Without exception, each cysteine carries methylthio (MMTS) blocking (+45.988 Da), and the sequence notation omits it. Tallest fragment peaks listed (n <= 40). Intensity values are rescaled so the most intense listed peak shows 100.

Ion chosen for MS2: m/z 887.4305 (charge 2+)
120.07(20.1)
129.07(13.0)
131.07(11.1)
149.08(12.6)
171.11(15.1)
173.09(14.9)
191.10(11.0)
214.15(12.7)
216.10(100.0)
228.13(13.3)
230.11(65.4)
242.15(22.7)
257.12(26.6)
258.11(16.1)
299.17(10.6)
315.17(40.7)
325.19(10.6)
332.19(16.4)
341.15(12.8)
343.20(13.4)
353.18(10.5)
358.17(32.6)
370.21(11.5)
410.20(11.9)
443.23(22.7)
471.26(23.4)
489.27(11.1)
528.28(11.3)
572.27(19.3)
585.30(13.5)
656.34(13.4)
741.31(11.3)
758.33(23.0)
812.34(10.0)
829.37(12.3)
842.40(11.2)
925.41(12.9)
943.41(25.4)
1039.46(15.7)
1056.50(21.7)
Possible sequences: {"TNVQEGEAGGITQQIGAT": 0.99}
Mods: none | Mass error: -4.3 ppm | Cleavages seen: 11 of 17 | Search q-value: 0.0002 | Neutral mass: 1772.846 Da | Cleavage: one end was not made by the enzyme | Order taken from the database: T1-N2, G6-E7, T12-Q13, Q14-G16
Fragment matches:
120.07	y1
191.10	y2
489.27	y5
216.10	b2
315.17	b3
443.23	b4
572.27	b5
758.33	b7
829.37	b8
943.41	b10
1056.50	b11
173.09	y2-H2O
230.11	y3-H2O
343.20	y4-H2O
471.26	y5-H2O
741.31	b7-NH3
812.34	b8-NH3
925.41	b10-H2O
1039.46	b11-NH3
129.07	int(AG)
171.11	int(GI)
214.15	int(QI-CO)
228.13	int(VQ)
242.15	int(QI)
257.12	int(QQ)
258.11	int(QE)
299.17	int(QIG)
358.17	int(TQQ)
370.21	int(QQI)

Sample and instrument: Derived from Marchantia polymorpha. Peptides were generated by digestion with trypsin. The instrument was Orbitrap Exploris 480, and the fragmentation method was HCD.